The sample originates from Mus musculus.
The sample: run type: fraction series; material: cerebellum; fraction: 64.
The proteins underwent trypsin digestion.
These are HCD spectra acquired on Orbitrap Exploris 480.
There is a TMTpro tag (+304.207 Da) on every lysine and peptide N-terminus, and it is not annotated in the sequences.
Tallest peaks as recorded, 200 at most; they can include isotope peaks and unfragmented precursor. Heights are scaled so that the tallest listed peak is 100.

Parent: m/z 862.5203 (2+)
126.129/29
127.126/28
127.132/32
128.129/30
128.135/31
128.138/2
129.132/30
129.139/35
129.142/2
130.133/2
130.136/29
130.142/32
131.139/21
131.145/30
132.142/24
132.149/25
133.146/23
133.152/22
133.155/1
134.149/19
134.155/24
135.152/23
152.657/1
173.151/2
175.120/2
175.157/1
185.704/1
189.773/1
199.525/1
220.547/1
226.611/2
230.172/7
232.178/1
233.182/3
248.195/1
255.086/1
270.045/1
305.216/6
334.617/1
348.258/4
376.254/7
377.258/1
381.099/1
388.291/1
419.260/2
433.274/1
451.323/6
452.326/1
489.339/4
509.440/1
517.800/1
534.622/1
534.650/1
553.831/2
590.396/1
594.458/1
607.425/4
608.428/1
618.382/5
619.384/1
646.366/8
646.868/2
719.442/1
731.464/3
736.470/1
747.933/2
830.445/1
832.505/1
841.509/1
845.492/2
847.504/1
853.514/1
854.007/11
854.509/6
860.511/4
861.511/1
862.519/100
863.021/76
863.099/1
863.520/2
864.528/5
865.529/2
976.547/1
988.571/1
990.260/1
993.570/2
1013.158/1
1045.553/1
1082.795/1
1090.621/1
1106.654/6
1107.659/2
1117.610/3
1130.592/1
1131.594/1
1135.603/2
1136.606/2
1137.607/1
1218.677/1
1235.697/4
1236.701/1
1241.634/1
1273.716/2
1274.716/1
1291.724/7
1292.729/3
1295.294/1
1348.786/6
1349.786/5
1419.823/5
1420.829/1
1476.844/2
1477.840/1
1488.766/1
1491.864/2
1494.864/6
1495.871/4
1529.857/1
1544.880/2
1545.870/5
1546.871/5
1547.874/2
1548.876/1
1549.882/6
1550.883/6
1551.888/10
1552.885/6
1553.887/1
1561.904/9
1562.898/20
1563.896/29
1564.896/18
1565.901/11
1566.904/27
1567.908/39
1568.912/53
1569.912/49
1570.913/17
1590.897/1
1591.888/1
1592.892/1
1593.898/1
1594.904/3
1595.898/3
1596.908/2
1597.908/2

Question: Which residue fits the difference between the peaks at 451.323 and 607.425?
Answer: Measured gap 156.102 versus residue mass 156.101: a match to arginine (R).

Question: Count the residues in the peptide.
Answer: Residues: 9.

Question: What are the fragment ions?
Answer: 126.129 reporter | 127.126 reporter | 127.132 reporter | 128.129 reporter | 128.135 reporter | 128.138 reporter | 129.132 reporter | 129.139 reporter | 129.142 reporter | 130.133 reporter | 130.136 reporter | 130.142 reporter | 131.139 reporter | 131.145 reporter | 132.142 reporter | 132.149 reporter | 133.146 reporter | 133.152 reporter | 133.155 reporter | 134.149 reporter | 134.155 reporter | 135.152 reporter | 305.216 intact tag | 348.258 a1 | 376.254 b1 | 377.258 b1 13C | 451.323 y1 | 452.326 y1 13C | 489.339 b2 | 553.831 y6^2 | 590.396 y2-NH3 | 607.425 y2 | 608.428 y2 13C | 618.382 b3 | 619.384 b3 13C | 719.442 y3-NH3 | 731.464 b4 | 736.470 y3 | 847.504 y4-NH3 | 853.514 precursor-H2O^2 | 854.007 precursor-NH3^2 | 854.509 precursor-NH3^2 13C | 860.511 b5 | 861.511 b5 13C | 862.519 precursor^2 | 863.021 precursor^2 13C | 863.520 precursor^2 13C2 | 864.528 y4 | 865.529 y4 13C | 976.547 y5-NH3 | 988.571 b6 | 993.570 y5 | 1106.654 y6 | 1107.659 y6 13C | 1117.610 b7 | 1218.677 y7-NH3 | 1235.697 y7 | 1236.701 y7 13C | 1273.716 b8 | 1274.716 b8 13C | 1348.786 y8 | 1349.786 y8 13C

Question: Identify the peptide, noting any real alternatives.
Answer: ALELEQERK
Probability: 99%
Alternatives: none close

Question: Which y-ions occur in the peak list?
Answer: y1, y2, y3, y4, y5, y6, y7 and y8.

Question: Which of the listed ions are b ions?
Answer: b1, b2, b3, b4, b5, b6, b7 and b8.

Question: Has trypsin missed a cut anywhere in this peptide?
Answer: Yes, 1; the enzyme did not cut after R8.

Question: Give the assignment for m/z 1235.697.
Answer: m/z: 1235.697 | Ion: y7 | Description: the last 7 residues (ELEQERK), charge 1+